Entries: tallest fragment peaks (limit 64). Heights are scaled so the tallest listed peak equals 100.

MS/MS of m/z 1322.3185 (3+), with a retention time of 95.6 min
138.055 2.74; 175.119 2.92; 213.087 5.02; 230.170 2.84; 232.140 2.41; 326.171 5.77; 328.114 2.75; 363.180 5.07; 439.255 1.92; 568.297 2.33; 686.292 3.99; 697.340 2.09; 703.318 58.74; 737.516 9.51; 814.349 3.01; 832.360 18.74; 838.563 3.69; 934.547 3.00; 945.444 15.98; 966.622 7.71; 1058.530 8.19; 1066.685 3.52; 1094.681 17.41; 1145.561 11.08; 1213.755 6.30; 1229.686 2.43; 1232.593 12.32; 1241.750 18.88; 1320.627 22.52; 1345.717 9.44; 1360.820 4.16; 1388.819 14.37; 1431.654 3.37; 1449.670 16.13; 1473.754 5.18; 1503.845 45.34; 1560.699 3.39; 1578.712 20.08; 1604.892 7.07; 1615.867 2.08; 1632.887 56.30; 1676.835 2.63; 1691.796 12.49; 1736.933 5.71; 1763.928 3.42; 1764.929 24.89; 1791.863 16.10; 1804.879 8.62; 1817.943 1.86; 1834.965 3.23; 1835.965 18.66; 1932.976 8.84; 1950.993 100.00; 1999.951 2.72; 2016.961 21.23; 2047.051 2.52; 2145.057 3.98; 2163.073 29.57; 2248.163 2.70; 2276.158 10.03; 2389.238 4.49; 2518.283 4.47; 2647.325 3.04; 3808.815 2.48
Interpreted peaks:
175.12,y1
232.14,y2
363.18,y3
703.32,y6
832.36,y7
945.44,y8
1058.53,y9
1145.56,y10
1232.59,y11
737.52,b1
838.56,b2
966.62,b3
1094.68,b4
1241.75,b5
1388.82,b6
1503.85,b7
1632.89,b8
1763.93,b9
1834.97,b10
2047.05,b12
686.29,y6-NH3
814.35,y7-H2O
1431.65,y13-NH3
1615.87,b8-NH3
1817.94,b10-NH3
1932.98,b11-NH3
2145.06,b13-NH3
1066.69,a4
1213.76,a5
1360.82,a6
1604.89,a8
213.09,internal DP
326.17,internal PDL
328.11,internal DPD
439.26,internal PDLL
568.30,internal PDLLE
697.34,internal PDLLEE
Plausible peptides:
- [TMTpro]-K[TMTpro]TQQFFDEMADPDLLEESSSLLEPNEMGR [99%]
Modified residues: a TMTpro tag on the N-terminus and a TMTpro tag on K1
Precursor error: -0.8 ppm
Intensity explained: 52%
Cleavages seen: 20 of 28
Protein match: V-type proton ATPase 116 kDa subunit a 1 (Atp6v0a1, P25286)
Location: 134-162
Taxon: Rattus norvegicus
Measured neutral mass: 3963.934 Da

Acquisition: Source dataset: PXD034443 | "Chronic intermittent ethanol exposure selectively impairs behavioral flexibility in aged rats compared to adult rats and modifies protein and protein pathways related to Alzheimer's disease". Taxon: Rattus norvegicus. Conditions of this sample: material: hippocampus; time: aged (70 weeks old at start); tmt mix: ethanol gavage and water gavage rats; fraction: 19. The proteins had been digested by trypsin. For these measurements the instrument was Q Exactive HF.